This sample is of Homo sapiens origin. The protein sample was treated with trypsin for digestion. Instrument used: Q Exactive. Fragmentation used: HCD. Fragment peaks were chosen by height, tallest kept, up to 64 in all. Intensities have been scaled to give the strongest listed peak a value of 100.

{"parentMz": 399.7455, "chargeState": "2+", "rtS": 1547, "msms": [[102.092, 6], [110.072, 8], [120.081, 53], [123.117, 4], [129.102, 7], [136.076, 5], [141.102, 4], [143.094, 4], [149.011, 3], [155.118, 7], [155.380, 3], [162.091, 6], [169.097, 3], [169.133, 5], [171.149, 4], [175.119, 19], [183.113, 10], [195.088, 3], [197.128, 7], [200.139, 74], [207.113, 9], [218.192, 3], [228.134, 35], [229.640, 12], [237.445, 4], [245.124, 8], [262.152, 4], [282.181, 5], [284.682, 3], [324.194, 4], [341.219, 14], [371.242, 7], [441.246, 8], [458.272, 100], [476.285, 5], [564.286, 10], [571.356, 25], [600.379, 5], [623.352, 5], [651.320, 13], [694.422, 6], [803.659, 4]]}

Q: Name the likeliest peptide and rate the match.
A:
* NLIPVSR (95%)

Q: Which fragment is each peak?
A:
169.133  internal PV-CO
175.119  y1
197.128  internal PV
200.139  a2
228.134  b2
229.640  y4++
245.124  y2-NH3
262.152  y2
324.194  b3-NH3
341.219  b3
441.246  y4-NH3
458.272  y4
571.356  y5